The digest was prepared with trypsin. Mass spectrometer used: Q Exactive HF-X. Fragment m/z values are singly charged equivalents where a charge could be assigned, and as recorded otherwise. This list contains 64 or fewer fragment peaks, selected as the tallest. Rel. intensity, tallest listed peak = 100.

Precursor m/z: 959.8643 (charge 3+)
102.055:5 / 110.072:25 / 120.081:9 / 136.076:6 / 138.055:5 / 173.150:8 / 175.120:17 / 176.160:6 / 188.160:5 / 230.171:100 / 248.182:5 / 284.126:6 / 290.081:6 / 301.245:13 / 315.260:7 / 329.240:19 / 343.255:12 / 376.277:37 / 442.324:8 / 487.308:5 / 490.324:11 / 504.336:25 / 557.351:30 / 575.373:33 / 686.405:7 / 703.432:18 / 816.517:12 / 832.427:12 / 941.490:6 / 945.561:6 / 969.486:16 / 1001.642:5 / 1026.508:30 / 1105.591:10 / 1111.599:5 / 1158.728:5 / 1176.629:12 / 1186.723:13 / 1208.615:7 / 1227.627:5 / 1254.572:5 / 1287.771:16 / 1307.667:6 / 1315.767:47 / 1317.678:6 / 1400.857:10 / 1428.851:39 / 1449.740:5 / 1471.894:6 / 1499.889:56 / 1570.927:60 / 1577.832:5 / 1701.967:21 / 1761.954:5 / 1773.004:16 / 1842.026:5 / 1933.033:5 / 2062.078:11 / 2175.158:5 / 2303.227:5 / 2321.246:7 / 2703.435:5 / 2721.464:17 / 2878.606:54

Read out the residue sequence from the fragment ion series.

The precursor ion at m/z 959.8643 carries charge 3+, so its neutral mass is 2876.571 Da.

y ions read from the C-terminal end; the starting point is water plus a proton (19.018):
y1 376.277: +357.259 = K(+229.16)
y2 504.336: +128.059 = Q
y3 575.373: +71.037 = A
y4 703.432: +128.059 = Q
y5 816.517: +113.085 = L/I
y6 945.561: +129.044 = E
y7 1105.591: +160.030 = C(+57.02)
y8 1176.629: +71.038 = A
y9 1307.667: +131.038 = M
y11 1449.740: +142.073 = a mass that would fit A + A
y(n) 2321.246: +871.506 = a gap, left open
End of the y ladder to MH+: 556.33 = a gap, left open

Reading the b ions from the N-terminus, with a proton (1.007) as the start:
b1 329.240: +328.233 = V with the terminal +229.16
b2 442.324: +113.084 = L/I
b3 557.351: +115.027 = D
b5 1001.642: +444.291 = a gap consistent with K(+229.16) + S
b7 1186.723: +185.081 = a gap consistent with A + N, or G + Q
b8 1315.767: +129.044 = E
b9 1428.851: +113.084 = L/I
b10 1499.889: +71.038 = A
b11 1570.927: +71.038 = A
b12 1701.967: +131.040 = M
b13 1773.004: +71.037 = A
b14 1933.033: +160.029 = C(+57.02)
b15 2062.078: +129.045 = E
b16 2175.158: +113.080 = L/I
b17 2303.227: +128.069 = Q
Taking water and the last b ion from MH+ leaves 556.34 = a gap, left open

The steps fix [+229.1629]-VLD(444.291 Da)(185.081 Da)ELAAMAC[+57.0215]ELQAQK[+229.1629], where a mass stands for residues that they leave open. Any L could be I.

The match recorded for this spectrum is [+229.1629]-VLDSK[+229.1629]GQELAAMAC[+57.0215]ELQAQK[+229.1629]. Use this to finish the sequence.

The gap of 444.291 is SK[+229.1629], calculated 444.290.
The gap of 185.081 is GQ, calculated 185.080.
Its calculated mass is 2876.571 Da, and the precursor gives 2876.571.

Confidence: 0.99
Peak labels:
intact tag 230.17
b11 1570.93
b10 1499.89
b8 1315.77
b9 1428.85
y1 376.28
y3 575.37
b3 557.35
y2 504.34
b12 1701.97
b1 329.24
y4 703.43
b13 1773.00
a8 1287.77
b7 1186.72
a1 301.25
y5 816.52
y8 1176.63
b15 2062.08
y7 1105.59
a9 1400.86
b2 442.32
y4-NH3 686.41
y17 2321.25
y9 1307.67
y6 945.56
a10 1471.89
internal-C[+57.0215]E 290.08
b14 1933.03
b16 2175.16
b17 2303.23
a7 1158.73
y2-NH3 487.31
y11 1449.74
b5 1001.64
imm E 102.06